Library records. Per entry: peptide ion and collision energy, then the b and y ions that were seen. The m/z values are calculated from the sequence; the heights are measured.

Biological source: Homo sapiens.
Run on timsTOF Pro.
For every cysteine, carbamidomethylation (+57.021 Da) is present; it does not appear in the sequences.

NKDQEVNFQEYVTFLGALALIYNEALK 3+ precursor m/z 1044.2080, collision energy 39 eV
-----
243.15; 43 b2
460.28; 66 y4
486.23; 68 b4
574.32; 51 y5
609.86; 55 y11^2
615.27; 56 b5
616.78; 60 b10^2
694.91; 77 y13^2
698.31; 60 b11^2
714.34; 45 b6
737.38; 82 y6
747.85; 59 b12^2
798.37; 42 b13^2
850.47; 97 y7
871.90; 51 b14^2
928.45; 78 b15^2
956.96; 32 b16^2
963.55; 89 y8
992.48; 55 b17^2
1034.59; 68 y9
1049.02; 34 b18^2
1084.54; 100 b19^2
1141.08; 47 b20^2
1147.67; 55 y10
1218.71; 39 y11
1232.55; 15 b10
1275.73; 56 y12
1279.15; 19 b22^2
1388.81; 41 y13
1492.76; 33 b26^2
1494.69; 11 b12
-----

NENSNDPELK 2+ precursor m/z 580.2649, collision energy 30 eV
-----
244.09; 51 b2
486.29; 74 y4
715.36; 100 y6
802.39; 49 y7
916.44; 75 y8
1013.42; 21 b9
1045.48; 22 y9
-----

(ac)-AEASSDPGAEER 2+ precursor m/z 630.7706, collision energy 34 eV
-----
243.10; 46 b2
401.17; 51 b4
658.32; 77 y6
757.30; 42 b8
773.34; 100 y7
860.37; 29 y8
947.41; 54 y9
1018.44; 22 y10
-----

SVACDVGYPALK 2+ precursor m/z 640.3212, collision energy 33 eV
-----
260.20; 58 y2
418.18; 68 b4
428.29; 85 y4
591.35; 54 y5
648.37; 80 y6
689.29; 46 b7
747.44; 66 y7
862.47; 100 y8
1020.45; 37 b10
1022.50; 30 y9
1093.53; 29 y10
1133.53; 18 b11
-----

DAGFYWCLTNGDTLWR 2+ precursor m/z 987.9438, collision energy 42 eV
-----
244.09; 87 b3
391.16; 67 b4
474.28; 66 y3
554.22; 77 b5
575.33; 48 y4
690.36; 100 y5
740.30; 77 b6
747.38; 76 y6
861.42; 26 y7
900.33; 70 b7
962.47; 31 y8
1075.55; 21 y9
1114.47; 43 b9
1235.58; 53 y10
1584.73; 18 y12
-----

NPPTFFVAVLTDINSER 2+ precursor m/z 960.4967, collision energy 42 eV
-----
733.35; 50 y6
803.41; 100 b7
834.40; 78 y7
947.48; 30 y8
1046.55; 78 y9
-----

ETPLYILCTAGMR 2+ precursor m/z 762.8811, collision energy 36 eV
-----
434.22; 82 y4
441.23; 75 b4
695.30; 100 y6
717.38; 77 b6
808.38; 77 y7
921.46; 93 y8
1084.53; 63 y9
1197.61; 17 y10
-----

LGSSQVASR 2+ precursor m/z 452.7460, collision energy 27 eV
-----
333.19; 54 y3
432.26; 52 y4
473.24; 66 b5
560.32; 37 y5
647.35; 47 y6
734.38; 70 y7
791.40; 100 y8
-----

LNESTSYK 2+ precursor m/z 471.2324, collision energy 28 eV
-----
310.18; 92 y2
397.21; 58 y3
498.26; 100 y4
585.29; 37 y5
632.29; 63 b6
714.33; 58 y6
828.37; 67 y7
-----

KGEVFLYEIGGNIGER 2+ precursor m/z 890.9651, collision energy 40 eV
-----
315.17; 100 b3
361.18; 92 y3
414.23; 90 b4
561.30; 66 b5
588.31; 90 y5
645.33; 72 y6
674.39; 32 b6
702.35; 71 y7
815.44; 89 y8
944.48; 33 y9
966.49; 42 b8
1079.58; 36 b9
1107.54; 67 y10
1136.60; 49 b10
1220.63; 22 y11
-----